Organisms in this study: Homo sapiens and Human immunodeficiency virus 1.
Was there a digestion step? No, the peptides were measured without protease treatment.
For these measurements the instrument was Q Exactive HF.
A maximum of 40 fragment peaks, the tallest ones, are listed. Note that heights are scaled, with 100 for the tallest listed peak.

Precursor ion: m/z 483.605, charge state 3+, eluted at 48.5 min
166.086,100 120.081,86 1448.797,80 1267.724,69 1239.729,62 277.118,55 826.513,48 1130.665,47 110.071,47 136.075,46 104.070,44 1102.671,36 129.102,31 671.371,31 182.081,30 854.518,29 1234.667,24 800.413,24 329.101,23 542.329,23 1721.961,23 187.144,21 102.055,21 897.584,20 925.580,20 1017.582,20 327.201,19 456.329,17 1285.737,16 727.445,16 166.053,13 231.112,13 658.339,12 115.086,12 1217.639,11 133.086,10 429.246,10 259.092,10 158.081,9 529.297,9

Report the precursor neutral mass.
Subtract 1.00728 from the m/z and multiply the result by 3: 1447.793 Da.

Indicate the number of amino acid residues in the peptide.
The peptide is 11 residues long.

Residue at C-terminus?
Tyrosine (Y)

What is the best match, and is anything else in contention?
TIVIRRDYLHY, probability 0.95

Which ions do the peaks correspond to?
182.081	y1
1234.667	y9
854.518	b7
1017.582	b8
1130.665	b9
1267.724	b10
1217.639	y9-NH3
187.144	a2
1102.671	a9
1239.729	a10
1448.797	p
110.071	imm H
136.075	imm Y

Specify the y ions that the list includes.
y1 and y9.